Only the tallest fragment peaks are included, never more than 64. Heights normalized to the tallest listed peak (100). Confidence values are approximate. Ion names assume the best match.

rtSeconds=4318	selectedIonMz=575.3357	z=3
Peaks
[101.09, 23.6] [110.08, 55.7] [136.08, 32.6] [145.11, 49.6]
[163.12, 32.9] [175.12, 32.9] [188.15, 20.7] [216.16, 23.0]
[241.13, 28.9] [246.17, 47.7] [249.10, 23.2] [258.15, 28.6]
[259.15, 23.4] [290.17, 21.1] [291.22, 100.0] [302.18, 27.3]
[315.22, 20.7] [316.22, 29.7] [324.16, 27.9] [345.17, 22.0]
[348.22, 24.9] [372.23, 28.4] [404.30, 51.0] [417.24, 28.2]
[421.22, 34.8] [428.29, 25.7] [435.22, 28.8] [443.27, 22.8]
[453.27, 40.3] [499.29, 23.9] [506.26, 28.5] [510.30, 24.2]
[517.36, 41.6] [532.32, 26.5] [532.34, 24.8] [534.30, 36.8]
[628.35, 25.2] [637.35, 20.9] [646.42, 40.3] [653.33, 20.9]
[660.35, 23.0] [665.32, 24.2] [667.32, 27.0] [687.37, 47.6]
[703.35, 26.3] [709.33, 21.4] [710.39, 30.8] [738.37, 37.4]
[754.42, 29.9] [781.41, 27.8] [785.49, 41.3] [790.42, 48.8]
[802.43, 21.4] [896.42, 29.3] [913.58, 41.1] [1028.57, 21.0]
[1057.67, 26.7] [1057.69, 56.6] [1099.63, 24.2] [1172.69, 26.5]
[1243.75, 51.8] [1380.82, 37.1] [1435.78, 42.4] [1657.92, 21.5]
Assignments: 291.22 is y1, 404.30 is y2, 646.42 is y4, 1057.69 is y8, 1243.75 is y10, 1380.82 is y11, 667.32 is b5, 738.37 is b6, 785.49 is y5-NH3, 534.30 is b4-H2O, 188.15 is a1, 453.27 is a3
Peptide matches:
1. [iTRAQ4plex]-AQHADAALREILK[iTRAQ4plex]	confident, 99%
Chemical formula: C70[13C]6H130N22[15N]2O21
Theoretical neutral mass: 1722.9984 Da
Precursor error: -7.6 ppm
Bonds covered: 7 of 12
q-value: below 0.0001
Precursor neutral mass: 1722.985 Da
Order taken from the database: A1-Q2, A4-D5, A7-R9, E10-I11

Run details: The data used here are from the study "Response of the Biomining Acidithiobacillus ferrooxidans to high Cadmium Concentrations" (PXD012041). Taxon: Acidithiobacillus ferrooxidans ATCC 53993. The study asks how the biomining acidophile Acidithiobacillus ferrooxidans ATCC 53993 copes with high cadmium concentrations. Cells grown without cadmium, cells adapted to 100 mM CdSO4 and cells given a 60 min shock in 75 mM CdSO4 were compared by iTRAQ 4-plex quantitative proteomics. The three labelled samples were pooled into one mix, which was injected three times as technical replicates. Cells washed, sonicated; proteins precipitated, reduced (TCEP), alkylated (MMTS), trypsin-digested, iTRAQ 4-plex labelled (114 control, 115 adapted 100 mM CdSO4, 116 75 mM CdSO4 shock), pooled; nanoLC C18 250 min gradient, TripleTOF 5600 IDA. Sample details: strain: ATCC 53993; material: cells; itraq mix: control (114), adapted to 100 mM CdSO4 (115), 60 min shock in 75 mM CdSO4 (116). Digest: trypsin. Instrument of acquisition: TripleTOF 5600.